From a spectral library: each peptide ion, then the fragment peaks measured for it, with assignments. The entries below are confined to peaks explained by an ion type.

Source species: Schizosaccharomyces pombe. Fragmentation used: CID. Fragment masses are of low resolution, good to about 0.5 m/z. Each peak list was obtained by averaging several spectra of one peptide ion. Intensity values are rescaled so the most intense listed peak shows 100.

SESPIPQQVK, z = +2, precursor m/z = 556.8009
(217.10 6) "b2"
(304.10 12) "b3"
(405.20 13) "y7(2+)"
(439.90 32) "y8-H2O(2+)"
(448.80 62) "y8(2+)"
(486.30 4) "a5"
(496.30 11) "b5-H2O"
(502.20 5) "y4"
(514.20 39) "b5"
(515.30 5) "b5+i"
(547.60 100) "p-H2O(2+)"
(599.30 82) "y5"
(600.30 8) "y5+i"
(809.40 40) "y7"
(896.60 28) "y8"
(897.60 4) "y8+i"
(966.60 5) "b9"
P(correct): 0.99

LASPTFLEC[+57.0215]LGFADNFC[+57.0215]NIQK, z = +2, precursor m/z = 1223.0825
(502.50 16) "y4"
(617.40 15) "b6"
(809.30 24) "y6"
(841.40 12) "b8-H2O"
(923.50 28) "y7"
(1019.40 20) "b9"
(1038.50 60) "y8"
(1039.40 12) "y8+i"
(1087.90 97) "y18(2+)"
(1109.50 49) "y9"
(1110.50 14) "y9+i"
(1131.40 30) "y19(2+)"
(1256.60 43) "y10"
(1257.50 30) "y10+i"
(1296.60 13) "y11-NH3"
(1313.60 100) "y11"
(1314.70 44) "y11+i"
(1407.80 15) "b13"
(1586.60 27) "y13"
(1587.40 26) "y13+i"
(1636.90 12) "b15"
(1829.00 32) "y15"
(1829.90 13) "y15+i"
P(correct): 0.99

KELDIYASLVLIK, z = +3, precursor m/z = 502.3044
(260.20 15) "y2"
(372.40 26) "y7(2+)"
(381.70 16) "b6(2+)"
(417.40 51) "b7(2+)"
(454.00 33) "y8(2+)"
(460.80 21) "b8(2+)"
(472.50 42) "y4"
(517.50 13) "b9(2+)"
(566.90 17) "b10(2+)"
(585.40 27) "y5"
(599.30 100) "b5"
(600.40 30) "b5+i"
(623.30 30) "b11(2+)"
(672.50 79) "y6"
(673.50 24) "y6+i"
(680.10 35) "b12(2+)"
(743.60 42) "y7"
(744.60 14) "y7+i"
(762.50 46) "b6"
(763.60 12) "b6+i"
(833.40 15) "b7"
P(correct): 0.99